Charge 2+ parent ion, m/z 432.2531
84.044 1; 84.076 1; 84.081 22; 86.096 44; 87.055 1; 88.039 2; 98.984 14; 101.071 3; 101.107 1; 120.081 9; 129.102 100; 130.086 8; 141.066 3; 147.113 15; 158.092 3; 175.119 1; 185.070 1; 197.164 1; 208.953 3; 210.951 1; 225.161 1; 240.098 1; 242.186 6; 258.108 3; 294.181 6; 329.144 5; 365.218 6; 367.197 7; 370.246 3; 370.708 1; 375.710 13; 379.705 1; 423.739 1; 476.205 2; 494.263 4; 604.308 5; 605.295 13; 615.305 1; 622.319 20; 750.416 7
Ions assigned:
* 129.102 = y1-H2O
* 86.096 = Imm-L/I
* 84.081 = Imm-K-NH3
* 622.319 = y5
* 147.113 = y1
* 605.295 = y5-NH3
* 375.710 = y6^2
* 120.081 = Imm-F
* 130.086 = y1-NH3
* 750.416 = y6
* 367.197 = y6-NH3^2
* 365.218 = y3
* 294.181 = y2
* 242.186 = b2
* 329.144 = int. QEA
* 604.308 = y5-H2O
* 494.263 = y4
* 258.108 = int. QE
* 370.246 = b3
* 101.071 = Imm-Q
* 101.107 = Imm-K
* 225.161 = b2-NH3
* 240.098 = int. QE-H2O
* 423.739 = precursor-NH3^2
* 84.044 = Imm-E-H2O
Peptide call: LKQEAFK (confidence 0.99)
Chemical formula: C40H66N10O11; Matched intensity: 89%; Order taken from the database: none

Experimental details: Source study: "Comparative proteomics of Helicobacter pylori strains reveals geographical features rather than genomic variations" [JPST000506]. Recorded for this sample: organism: Helicobacter pylori. Enzyme used for proteolysis: trypsin.